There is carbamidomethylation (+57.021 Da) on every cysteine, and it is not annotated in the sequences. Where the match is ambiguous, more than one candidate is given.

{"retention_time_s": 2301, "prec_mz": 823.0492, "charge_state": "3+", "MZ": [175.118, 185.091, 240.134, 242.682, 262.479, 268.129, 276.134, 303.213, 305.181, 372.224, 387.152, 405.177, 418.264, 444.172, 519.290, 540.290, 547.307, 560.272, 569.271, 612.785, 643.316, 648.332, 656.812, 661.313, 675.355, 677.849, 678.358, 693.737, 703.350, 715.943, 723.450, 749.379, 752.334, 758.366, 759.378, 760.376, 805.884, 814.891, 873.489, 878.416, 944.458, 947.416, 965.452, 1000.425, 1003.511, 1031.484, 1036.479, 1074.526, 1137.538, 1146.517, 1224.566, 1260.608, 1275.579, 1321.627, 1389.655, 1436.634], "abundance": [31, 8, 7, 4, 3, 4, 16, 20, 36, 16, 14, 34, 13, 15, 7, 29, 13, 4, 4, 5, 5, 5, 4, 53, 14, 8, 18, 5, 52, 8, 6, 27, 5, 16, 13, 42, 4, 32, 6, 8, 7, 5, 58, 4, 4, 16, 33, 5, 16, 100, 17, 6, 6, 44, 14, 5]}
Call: RTGGPAYGPSSDPSTASETESEKR
Probability: 99%
Lower-ranked matches: none found
Calculated mass: 2466.1259 Da | Backbone bonds with an ion: 16 of 23 | Protein: RNA-binding protein FXR2 (Fxr2, Q9WVR4) | Location: 439-462 | Taxon: Mus musculus | Precursor neutral mass: 2466.126 Da | Residues the ladder does not order: R1-A6, P9-S10, S21-E22
Fragment assignments: y1 (175.118), int(PS) (185.091), y2 (303.213), int(PSSD) (387.152), int(YGPS) (405.177), y4 (519.290), b6 (540.290), y10-H2O++ (560.272), y10++ (569.271), y11++ (612.785), y5 (648.332), y12++ (661.313), a7 (675.355), b7 (703.350), y6 (749.379), b8 (760.376), y7 (878.416), b10 (944.458), y8 (965.452), b11 (1031.484), y9 (1036.479), y10 (1137.538), b12 (1146.517), y11 (1224.566), y12 (1321.627), y13 (1436.634)
Probably co-isolated: EKEEEELMEKPQK, charge 2, m/z 823.90; its peaks: y3 (372.224), y7 (873.489), y10 (1260.608), b10 (1275.579), y11 (1389.655)

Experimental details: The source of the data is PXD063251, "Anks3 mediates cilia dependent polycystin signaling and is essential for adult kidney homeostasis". Organism(s): Mus musculus. Sample details: strain: Pkd1 flox/flox; Pax8rtTA; TetOCre; material: primary kidney cell culture; extract: anti-Anks3 immunoprecipitate, 75 kDa gel band. The peptides result from digestion with trypsin. Measured on Q Exactive Plus.